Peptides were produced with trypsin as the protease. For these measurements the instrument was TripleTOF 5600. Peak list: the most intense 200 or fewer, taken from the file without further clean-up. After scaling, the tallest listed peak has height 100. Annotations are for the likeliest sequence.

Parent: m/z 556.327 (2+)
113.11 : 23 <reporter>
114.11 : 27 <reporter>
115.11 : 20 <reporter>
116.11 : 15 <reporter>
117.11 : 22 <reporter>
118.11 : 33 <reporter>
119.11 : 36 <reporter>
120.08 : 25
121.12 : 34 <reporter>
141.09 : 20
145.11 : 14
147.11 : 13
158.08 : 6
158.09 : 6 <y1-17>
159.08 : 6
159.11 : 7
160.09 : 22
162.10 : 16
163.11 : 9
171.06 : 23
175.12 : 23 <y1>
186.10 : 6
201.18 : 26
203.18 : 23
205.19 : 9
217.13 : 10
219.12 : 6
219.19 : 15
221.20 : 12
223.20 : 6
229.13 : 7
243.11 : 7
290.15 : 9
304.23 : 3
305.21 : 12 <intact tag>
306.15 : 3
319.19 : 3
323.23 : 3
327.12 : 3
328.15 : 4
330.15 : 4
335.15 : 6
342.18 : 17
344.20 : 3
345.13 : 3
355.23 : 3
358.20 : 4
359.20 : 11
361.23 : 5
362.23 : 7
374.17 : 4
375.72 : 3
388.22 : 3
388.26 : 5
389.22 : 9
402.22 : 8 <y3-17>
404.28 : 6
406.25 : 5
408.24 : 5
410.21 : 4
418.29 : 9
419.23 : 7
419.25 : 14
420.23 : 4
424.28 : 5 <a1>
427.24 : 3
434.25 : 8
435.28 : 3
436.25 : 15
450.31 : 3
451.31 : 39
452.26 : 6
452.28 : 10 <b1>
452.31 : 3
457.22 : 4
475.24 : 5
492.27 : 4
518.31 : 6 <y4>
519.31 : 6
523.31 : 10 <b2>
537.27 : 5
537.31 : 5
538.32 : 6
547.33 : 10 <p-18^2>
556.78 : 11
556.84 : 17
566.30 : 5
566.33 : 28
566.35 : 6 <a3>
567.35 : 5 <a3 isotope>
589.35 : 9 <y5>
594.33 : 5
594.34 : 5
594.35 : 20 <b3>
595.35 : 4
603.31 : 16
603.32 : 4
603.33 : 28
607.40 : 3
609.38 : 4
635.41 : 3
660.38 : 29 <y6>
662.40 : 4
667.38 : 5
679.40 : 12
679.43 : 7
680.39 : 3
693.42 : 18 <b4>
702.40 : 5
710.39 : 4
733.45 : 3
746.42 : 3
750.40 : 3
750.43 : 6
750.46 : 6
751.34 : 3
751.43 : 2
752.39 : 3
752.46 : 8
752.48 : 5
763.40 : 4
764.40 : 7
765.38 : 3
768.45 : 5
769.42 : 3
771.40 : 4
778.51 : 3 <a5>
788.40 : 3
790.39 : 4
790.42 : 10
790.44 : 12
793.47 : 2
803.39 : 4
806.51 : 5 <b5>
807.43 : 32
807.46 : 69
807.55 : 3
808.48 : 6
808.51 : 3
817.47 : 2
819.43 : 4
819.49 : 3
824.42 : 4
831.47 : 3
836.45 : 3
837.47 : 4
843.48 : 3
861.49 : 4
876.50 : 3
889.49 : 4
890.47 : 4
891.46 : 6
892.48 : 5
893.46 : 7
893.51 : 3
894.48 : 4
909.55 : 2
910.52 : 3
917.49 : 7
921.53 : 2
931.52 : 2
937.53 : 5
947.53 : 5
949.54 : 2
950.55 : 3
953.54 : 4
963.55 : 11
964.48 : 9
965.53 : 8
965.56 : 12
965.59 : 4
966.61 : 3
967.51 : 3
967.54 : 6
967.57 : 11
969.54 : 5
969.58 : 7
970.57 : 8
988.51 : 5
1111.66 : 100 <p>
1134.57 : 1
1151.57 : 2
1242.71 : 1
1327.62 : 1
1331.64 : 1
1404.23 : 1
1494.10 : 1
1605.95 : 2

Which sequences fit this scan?
[iTRAQ8plex]-FAAVIMR
Chance of being right: 0.99

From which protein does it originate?
TATA box-binding protein-like 2 (Tbpl2, Q6SJ95), residues 208 to 214; the same sequence is also encoded elsewhere (other genes: 1).